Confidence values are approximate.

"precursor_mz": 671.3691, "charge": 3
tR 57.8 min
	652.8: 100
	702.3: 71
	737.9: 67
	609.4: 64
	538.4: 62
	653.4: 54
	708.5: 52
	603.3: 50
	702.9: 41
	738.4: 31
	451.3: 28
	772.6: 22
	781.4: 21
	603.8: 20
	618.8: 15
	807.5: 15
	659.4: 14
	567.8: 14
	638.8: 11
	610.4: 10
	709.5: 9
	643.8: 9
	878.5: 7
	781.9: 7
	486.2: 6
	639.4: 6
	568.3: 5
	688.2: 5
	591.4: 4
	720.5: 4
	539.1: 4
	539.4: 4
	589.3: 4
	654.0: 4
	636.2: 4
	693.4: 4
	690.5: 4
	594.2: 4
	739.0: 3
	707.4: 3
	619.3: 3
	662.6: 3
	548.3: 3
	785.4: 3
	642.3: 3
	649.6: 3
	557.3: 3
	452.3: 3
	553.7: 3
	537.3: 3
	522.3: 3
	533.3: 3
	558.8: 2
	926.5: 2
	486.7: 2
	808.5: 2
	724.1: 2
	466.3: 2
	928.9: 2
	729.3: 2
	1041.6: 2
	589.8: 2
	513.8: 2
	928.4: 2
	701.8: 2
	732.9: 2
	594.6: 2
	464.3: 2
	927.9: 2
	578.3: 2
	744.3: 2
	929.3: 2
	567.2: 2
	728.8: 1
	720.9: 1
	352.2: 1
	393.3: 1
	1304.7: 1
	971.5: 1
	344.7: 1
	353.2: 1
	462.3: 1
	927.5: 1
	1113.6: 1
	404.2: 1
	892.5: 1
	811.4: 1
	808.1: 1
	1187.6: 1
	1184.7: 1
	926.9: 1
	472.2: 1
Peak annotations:
y1 +K[+304.2071]	451.3
y2 +S	538.4
y3 +A	609.4
y4 +V	708.5
y5 +V	807.5
y6 +A	878.5
b2 +[+304.2071]-VE	533.3
b4 +HD	785.4
b6 +GE	971.5
b6^2+	486.2
b7^2+ +Y	567.8
b8^2+ +A	603.3
b9^2+ +V	652.8
b10^2+ +V	702.3
b11^2+ +A	737.9
b12^2+ +S	781.4
y3-18	591.4
y4-18	690.5
b7-18^2+	558.8
b9-18^2+	643.8
b10-18^2+	693.4
b12-18^2+	772.6
a3	642.3
y1 13C	452.3
y3 13C	610.4
y4 13C	709.5
Top hit: [+304.2071]-VEHDGEYAVVASK[+304.2071]
How sure: very high
Not ruled out: nothing close
Modified residues: a TMTpro tag on the N-terminus and a TMTpro tag on K13
Molecular formula: C77[13C]14H144N18[15N]4O28
Theoretical neutral mass: 2011.0872 Da
Share of listed intensity explained: 66%
Backbone bonds with an ion: 9 of 12
Precursor neutral mass: 2011.085 Da

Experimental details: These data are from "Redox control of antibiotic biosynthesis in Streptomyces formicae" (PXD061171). The sample analysed here came from Streptomyces formicae. Conditions of this sample: material: whole-cell biomass; medium: SFM agar; time: 5 days growth. Proteins were cut into peptides with trypsin. Instrument and fragmentation method: Orbitrap Eclipse, CID. Fragment m/z values are accurate only to about 0.5.